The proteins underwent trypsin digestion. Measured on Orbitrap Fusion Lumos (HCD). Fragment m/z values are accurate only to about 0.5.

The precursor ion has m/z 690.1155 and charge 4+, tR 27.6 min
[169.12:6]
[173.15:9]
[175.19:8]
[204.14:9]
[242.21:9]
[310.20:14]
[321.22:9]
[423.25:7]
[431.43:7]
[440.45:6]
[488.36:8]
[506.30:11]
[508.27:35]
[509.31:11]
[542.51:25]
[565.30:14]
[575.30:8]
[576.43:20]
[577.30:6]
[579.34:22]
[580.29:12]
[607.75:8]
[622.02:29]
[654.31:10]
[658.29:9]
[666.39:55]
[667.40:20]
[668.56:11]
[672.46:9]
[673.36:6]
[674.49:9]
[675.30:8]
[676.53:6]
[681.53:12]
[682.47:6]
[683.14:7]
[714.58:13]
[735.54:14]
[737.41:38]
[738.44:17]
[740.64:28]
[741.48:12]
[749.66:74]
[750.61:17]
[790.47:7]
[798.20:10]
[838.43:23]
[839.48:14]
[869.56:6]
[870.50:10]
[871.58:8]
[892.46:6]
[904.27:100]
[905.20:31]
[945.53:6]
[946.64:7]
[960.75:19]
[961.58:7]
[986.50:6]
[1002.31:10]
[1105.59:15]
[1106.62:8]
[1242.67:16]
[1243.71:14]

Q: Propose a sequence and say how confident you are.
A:
- TARPNNPQLLHPSAPPDLTASAGIYR - 99%

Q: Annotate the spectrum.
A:
mz,ion
175.19,y1
508.27,y4
579.34,y5
666.39,y6
737.41,y7
838.43,y8
173.15,b2
654.31,b6
440.45,b8++
1105.59,b10
1242.67,b11
622.02,b11++
749.66,b14++
798.20,b15++
904.27,b17++
960.75,b18++
674.49,b19+++
321.22,y2-NH3
509.31,y4 isotope
667.40,y6 isotope
738.44,y7 isotope
839.48,y8 isotope
1106.62,b10 isotope
1243.71,b11 isotope

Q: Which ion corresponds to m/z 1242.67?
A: m/z 1242.67: b11, the first 11 residues (TARPNNPQLLH), charge 1+.

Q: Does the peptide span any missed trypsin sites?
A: None.

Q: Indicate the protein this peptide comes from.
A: Netrin receptor UNC5B (Unc5b, Q8K1S3), residues 428 to 453.